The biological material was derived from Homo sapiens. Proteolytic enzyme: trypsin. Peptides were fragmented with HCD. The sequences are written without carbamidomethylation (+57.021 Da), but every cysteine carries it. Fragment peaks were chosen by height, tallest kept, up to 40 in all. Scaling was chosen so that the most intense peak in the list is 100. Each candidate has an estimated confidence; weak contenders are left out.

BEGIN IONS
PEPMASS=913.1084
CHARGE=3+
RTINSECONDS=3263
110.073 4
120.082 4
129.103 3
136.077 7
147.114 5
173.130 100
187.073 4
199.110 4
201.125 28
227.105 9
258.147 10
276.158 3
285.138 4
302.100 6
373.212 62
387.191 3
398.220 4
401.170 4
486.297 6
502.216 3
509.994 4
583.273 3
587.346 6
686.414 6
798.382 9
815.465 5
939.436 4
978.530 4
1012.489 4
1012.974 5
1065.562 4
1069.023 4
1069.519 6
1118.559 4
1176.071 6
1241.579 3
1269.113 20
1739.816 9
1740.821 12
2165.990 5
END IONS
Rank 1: SLGEDVIFHPEGEFDSYEVTIPEK
Confidence in the match: high
Alternatives: none
Modified residues: none | Monoisotopic mass: 2736.2807 Da | Mass error: +8.3 ppm | Intensity explained: 92% | Protein match: Disintegrin and metalloproteinase domain-containing protein 30 (ADAM30, Q9UKF2) | Residues: 25-48 | Protein's organism: Homo sapiens
Identified fragments: 147.114 [y1], 276.158 [y2], 373.212 [y3], 486.297 [y4], 587.346 [y5], 686.414 [y6], 815.465 [y7], 978.530 [y8], 1065.562 [y9], 1739.816 [y15], 1012.489 [y17^2+], 1069.023 [y18^2+], 1118.559 [y19^2+], 1176.071 [y20^2+], 1269.113 [y22^2+], 201.125 [b2], 258.147 [b3], 387.191 [b4], 502.216 [b5], 129.103 [y1-18], 583.273 [b6-18], 173.130 [a2], 187.073 [internal GE], 199.110 [internal PE-28], 227.105 [internal PE], 285.138 [internal FH], 302.100 [internal GED], 398.220 [internal IFH], 401.170 [internal GEDV], 110.073 [imm. H], 120.082 [imm. F], 136.077 [imm. Y], 1069.519 [y18^2+ isotope], 1740.821 [y15 isotope]